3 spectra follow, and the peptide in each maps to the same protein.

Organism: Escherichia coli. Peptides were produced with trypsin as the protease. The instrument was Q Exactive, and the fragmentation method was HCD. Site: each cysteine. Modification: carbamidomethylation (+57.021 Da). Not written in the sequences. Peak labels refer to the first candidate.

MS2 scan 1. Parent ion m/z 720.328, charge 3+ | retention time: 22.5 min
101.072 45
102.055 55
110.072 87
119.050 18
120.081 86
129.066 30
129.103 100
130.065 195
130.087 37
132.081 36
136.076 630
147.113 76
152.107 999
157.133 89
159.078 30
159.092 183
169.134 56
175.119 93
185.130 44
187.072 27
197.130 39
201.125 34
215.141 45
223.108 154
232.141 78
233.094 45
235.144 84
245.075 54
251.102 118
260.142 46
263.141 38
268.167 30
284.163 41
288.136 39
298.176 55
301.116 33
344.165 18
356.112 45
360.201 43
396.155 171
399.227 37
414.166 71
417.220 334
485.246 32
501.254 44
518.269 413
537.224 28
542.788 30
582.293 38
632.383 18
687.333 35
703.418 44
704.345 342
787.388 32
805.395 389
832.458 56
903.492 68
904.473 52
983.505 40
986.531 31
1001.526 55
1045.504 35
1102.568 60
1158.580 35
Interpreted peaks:
101.072,immonium Q
102.055,immonium E
136.076,immonium Y
159.078,int(TG)
159.092,immonium W
175.119,y1
187.072,int(GE)
223.108,a2
232.141,y2
233.094,b2-H2O
235.144,int(YV-CO)
245.075,int(DE)
251.102,b2
260.142,int(TW-CO)
263.141,int(YV)
288.136,int(TW)
298.176,int(TK[Crotonyl])
301.116,int(ENG)
344.165,y6-NH3++
360.201,y3
396.155,b3-H2O
399.227,int(TK[Crotonyl]T)
414.166,b3
417.220,y4
518.269,y5
704.345,y6
787.388,y7-H2O
805.395,y7
983.505,y8-H2O
1001.526,y8
1102.568,y9
Sequences that fit:
- YSYVDENGETK[Crotonyl]TWTGQGR [confident]

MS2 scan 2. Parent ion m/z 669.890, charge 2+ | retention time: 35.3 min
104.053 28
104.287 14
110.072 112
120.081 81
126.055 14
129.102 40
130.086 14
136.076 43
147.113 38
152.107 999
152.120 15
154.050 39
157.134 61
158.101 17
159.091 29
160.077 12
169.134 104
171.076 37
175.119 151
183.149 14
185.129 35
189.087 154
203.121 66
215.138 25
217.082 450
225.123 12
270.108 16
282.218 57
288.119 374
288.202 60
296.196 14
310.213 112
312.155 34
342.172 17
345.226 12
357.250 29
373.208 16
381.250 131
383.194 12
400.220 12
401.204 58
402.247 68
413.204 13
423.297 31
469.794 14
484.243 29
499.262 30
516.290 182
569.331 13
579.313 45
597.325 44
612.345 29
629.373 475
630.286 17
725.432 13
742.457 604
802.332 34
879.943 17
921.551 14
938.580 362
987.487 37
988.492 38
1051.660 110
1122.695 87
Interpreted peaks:
157.134,int(AL-CO)
175.119,y1
185.129,int(AL)
189.087,a2
217.082,b2
270.108,b3-H2O
282.218,int(LK[Crotonyl]-CO)
288.119,b3
288.202,y2
310.213,int(LK[Crotonyl])
373.208,a4
381.250,int(ALK[Crotonyl])
383.194,b4-H2O
401.204,b4
402.247,y3
423.297,int(LK[Crotonyl]I)
469.794,y7++
499.262,y4-NH3
516.290,y4
569.331,a5
579.313,b5-H2O
597.325,b5
612.345,y5-NH3
629.373,y5
725.432,y6-NH3
742.457,y6
921.551,y7-NH3
938.580,y7
1051.660,y8
1122.695,y9
Sequences that fit:
- SEALK[Crotonyl]ILNNIR [confident]

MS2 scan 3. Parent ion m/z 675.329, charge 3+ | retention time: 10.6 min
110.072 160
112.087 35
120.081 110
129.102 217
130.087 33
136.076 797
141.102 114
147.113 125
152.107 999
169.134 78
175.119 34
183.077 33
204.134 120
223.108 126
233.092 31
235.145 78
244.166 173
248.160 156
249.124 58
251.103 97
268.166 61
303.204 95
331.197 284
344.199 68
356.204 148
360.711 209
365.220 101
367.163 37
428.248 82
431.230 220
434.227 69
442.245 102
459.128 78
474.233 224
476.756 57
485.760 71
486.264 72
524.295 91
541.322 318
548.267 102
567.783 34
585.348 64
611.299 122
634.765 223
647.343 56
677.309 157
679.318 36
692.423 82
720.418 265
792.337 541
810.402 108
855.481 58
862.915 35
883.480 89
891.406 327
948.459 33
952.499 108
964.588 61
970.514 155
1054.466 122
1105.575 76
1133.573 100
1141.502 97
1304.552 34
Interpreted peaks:
112.087,immonium R-NH3
129.102,y1-H2O
130.087,y1-NH3
136.076,immonium Y
147.113,y1
183.077,b2-NH3
223.108,int(YS-CO)
233.092,int(YS-H2O)
248.160,y2
251.103,int(YS)
268.166,int(AK[Crotonyl])
356.204,b3
360.711,b6++
365.220,int(PAK[Crotonyl])
431.230,int(AK[Crotonyl]Y)
434.227,y4
442.245,b7++
476.756,b8-H2O++
485.760,b8++
486.264,b8++ M+1
524.295,b5
548.267,y5
677.309,y6
692.423,a6
720.418,b6
792.337,y7
855.481,a7
883.480,b7
891.406,y8
952.499,b8-H2O
970.514,b8
1054.466,y9
1105.575,a9
1133.573,b9
1141.502,y10
1304.552,y11
Sequences that fit:
- AQRPAK[Crotonyl]YSYVDENGETK [confident]

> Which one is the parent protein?
DNA-binding protein H-NS (hns, P0ACG0).

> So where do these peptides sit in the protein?
SEALKILNNIR (2-12), AQRPAKYSYVDENGETK (91-107), YSYVDENGETKTWTGQGR (97-114).

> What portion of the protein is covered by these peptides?
35 of the 137 residues, or 26%.